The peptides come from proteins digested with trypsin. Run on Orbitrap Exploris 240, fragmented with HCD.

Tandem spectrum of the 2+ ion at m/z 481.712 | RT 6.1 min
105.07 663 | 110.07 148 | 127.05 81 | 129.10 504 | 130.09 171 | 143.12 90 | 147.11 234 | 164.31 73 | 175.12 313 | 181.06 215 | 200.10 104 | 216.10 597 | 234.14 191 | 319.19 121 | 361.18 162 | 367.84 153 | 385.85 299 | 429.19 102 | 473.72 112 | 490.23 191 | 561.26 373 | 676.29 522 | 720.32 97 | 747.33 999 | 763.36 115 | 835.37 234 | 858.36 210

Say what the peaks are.
175.12 (y1) | 361.18 (y3) | 490.23 (y4) | 561.26 (y5) | 676.29 (y6) | 747.33 (y7) | 216.10 (b2) | 858.36 (y8-NH3) | 429.19 (y8-H2O^2+) | 200.10 (int QA)

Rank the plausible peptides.
SQADAEADR
Confidence: confident
Alternative assignments: none in contention

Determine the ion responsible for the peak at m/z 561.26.
mz=561.26; ion=y5; description=the last 5 residues (AEADR), charge 1+